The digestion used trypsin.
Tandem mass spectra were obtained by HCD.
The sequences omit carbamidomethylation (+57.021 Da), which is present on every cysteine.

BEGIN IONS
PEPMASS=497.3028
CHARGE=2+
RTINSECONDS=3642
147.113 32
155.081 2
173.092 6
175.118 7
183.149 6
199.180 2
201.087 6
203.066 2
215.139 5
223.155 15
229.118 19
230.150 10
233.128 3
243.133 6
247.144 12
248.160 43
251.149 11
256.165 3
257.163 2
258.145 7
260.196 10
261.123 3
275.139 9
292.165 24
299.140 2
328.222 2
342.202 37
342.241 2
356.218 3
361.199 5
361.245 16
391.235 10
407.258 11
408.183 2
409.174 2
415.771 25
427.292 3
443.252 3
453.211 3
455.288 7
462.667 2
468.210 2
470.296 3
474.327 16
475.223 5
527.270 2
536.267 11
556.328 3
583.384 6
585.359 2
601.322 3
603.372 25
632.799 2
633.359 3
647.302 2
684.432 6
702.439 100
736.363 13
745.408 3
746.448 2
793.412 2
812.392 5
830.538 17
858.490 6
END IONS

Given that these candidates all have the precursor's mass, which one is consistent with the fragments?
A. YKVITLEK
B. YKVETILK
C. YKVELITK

C

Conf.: near certain
Fragment matches:
  147.113 y1
  248.160 y2
  361.245 y3
  474.327 y4
  603.372 y5
  702.439 y6
  830.538 y7
  415.771 y7^2
  292.165 b2
  391.235 b3
  633.359 b5
  746.448 b6
  230.150 y2-H2O
  585.359 y5-H2O
  684.432 y6-H2O
  407.258 y7-NH3^2
  275.139 b2-NH3
  215.139 IT internal
  229.118 VE internal
  243.133 EL internal
  328.222 LIT internal
  342.202 VEL internal
  356.218 ELI internal
  455.288 VELI internal
  470.296 KVEL internal